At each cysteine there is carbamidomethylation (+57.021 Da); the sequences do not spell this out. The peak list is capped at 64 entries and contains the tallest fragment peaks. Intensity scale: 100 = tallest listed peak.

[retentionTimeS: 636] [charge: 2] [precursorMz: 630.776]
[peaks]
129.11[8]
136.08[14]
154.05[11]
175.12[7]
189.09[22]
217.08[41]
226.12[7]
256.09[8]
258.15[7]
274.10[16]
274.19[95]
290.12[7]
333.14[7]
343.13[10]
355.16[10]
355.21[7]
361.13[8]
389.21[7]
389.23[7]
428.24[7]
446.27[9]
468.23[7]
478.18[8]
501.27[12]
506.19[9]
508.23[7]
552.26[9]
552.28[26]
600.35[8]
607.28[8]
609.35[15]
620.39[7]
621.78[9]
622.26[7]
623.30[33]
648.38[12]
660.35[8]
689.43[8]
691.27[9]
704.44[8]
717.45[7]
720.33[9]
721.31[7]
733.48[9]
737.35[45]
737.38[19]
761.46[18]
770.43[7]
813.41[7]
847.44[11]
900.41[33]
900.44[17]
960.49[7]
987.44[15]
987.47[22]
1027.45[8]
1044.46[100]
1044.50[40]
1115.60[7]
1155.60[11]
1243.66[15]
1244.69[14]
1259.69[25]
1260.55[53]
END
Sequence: SEGSYNAYDVR 99%
Theoretical neutral mass: 1259.5418 Da | Matched intensity: 53%
Annotated peaks:
imm(Y): 136.08
y1: 175.12
a2: 189.09
b2: 217.08
b3-18: 256.09
b3: 274.10
y2: 274.19
a4: 333.14
b4-18: 343.13
b4: 361.13
y3: 389.21
b5-18: 506.19
y4: 552.28
precursor-18^2: 621.78
precursor-17^2: 622.26
y5: 623.30
b7-18: 691.27
y6-17: 720.33
y6: 737.35
y7: 900.41
y8: 987.47
y9-17: 1027.45
y9: 1044.46

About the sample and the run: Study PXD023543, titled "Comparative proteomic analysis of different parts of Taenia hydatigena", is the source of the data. Derived from Taenia hydatigena. The protein sample was treated with trypsin for digestion. MS used: TripleTOF 5600.